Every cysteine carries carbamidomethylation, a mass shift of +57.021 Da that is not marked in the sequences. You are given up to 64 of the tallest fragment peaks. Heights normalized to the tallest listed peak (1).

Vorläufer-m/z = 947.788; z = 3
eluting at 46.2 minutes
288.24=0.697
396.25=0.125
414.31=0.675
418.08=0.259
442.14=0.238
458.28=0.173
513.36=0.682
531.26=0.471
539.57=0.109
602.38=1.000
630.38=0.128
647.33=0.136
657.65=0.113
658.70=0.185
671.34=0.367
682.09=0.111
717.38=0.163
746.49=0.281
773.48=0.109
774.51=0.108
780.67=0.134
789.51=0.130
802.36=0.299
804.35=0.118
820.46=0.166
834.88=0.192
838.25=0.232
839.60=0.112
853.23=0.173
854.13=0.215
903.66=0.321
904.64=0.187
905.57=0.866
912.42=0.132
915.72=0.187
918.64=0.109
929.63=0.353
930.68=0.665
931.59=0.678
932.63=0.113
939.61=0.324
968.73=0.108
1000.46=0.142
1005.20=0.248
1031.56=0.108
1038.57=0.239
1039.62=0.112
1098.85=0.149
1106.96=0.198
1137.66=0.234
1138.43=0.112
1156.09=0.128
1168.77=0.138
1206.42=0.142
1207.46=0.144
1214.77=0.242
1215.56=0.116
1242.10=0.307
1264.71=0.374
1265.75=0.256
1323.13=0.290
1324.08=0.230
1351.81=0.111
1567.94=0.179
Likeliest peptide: VPYGGGVGSPEHHSESPEGFYASVPGLK
Conf.: 0.99
Alternative assignments: none found
Modifications: none | Bonds covered: 13 of 27 | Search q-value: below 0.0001 | Neutral mass: 2840.342 Da | Order not fixed by the main ion series: V1-P2, Y3-G6, G8-E11, H13-E15, F20-Y21, A22-S23, P25-K28
Ion assignments: 414.31 -> y4 | 513.36 -> y5 | 671.34 -> y7 | 1038.57 -> y10 | 1264.71 -> y12 | 1351.81 -> y13 | 853.23 -> y16^2 | 1106.96 -> y21^2 | 1323.13 -> y26^2 | 531.26 -> b6 | 630.38 -> b7 | 1000.46 -> b11 | 1137.66 -> b12 | 789.51 -> b16^2 | 838.25 -> b17^2 | 930.68 -> b19^2 | 1214.77 -> b24^2 | 396.25 -> y4-H2O | 912.42 -> y17-H2O^2 | 602.38 -> a7 or b18^3 | 1156.09 -> y22^2 or b23-H2O^2 | 1039.62 -> y10 M+1 | 1265.75 -> y12 M+1

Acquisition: Source species: Cutibacterium granulosum DSM 20700. The digest was prepared with trypsin. Mass spectrometer Orbitrap Fusion Lumos, fragmentation CID. Expect fragment mass errors of up to 0.5 m/z.